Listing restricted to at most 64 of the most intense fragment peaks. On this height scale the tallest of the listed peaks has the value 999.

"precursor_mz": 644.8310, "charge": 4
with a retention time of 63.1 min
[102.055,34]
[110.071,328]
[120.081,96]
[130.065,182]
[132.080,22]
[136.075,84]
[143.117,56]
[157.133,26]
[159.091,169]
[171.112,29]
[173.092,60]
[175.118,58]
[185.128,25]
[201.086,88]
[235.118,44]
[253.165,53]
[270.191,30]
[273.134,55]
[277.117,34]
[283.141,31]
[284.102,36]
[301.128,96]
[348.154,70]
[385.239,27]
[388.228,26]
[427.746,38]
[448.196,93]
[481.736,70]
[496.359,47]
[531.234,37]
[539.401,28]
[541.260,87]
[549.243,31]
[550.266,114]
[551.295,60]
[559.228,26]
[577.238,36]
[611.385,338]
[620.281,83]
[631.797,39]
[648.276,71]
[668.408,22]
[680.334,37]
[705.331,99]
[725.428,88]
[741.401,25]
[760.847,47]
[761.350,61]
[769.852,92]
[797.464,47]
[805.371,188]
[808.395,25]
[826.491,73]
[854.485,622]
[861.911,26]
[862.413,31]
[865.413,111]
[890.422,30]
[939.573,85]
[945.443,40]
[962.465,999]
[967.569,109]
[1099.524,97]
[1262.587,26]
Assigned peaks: immonium E = 102.055; immonium H = 110.071; immonium F = 120.081; immonium Y = 136.075; int(GL-CO) = 143.117; int(LA-CO) = 157.133; immonium W = 159.091; int(GL) = 171.112; int(AE-CO) = 173.092; y1 = 175.118; int(LA) = 185.128; int(AE) = 201.086; int(HP) = 235.118; b2-NH3 = 253.165; b2 = 270.191; int(YH-CO) = 273.134; int(EF) = 277.117; int(PGQ) = 283.141; int(YH) = 301.128; int(AEF) = 348.154; y3 = 388.228; b7^2 = 427.746; int(FYH) = 448.196; y8^2 = 481.736; b4 = 496.359; y9-H2O^2 = 541.260; y9^2 = 550.266; y4 = 551.295; int(EFYH) = 577.238; b5 = 611.385; y10^2 = 631.797; y5 = 680.334; y11^2 = 705.331; y12-H2O^2 = 760.847; y12-H2O^2 iso1 = 761.350; y12^2 = 769.852; b6 = 797.464; y13^2 = 805.371; y6 = 808.395; a7 = 826.491; b7 = 854.485; y14^2 = 861.911; y14^2 iso1 = 862.413; y7 = 865.413; y15^2 = 890.422; a8 = 939.573; y8-NH3 = 945.443; y8 = 962.465; b8 = 967.569; y9 = 1099.524; y10 = 1262.587
Peptide call: LRLIDWGLAEFYHPGQEYNVR
Estimated confidence: 99%
Runners-up: none found
Mods: none | Chemical formula: C120H174N32O32 | Cleavages seen: 17 of 20 | Neutral mass: 2575.295 Da | Order not fixed by the main ion series: L1-R2, N19-V20

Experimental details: The sample comes from Homo sapiens. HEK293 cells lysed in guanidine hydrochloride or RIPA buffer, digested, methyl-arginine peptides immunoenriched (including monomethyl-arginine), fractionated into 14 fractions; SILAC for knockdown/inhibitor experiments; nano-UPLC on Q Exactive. Sample details: strain: HEK293; material: cells; extract: total proteome; method: SILAC labelling; fraction: 06. Digested with trypsin. Fragmentation | HCD.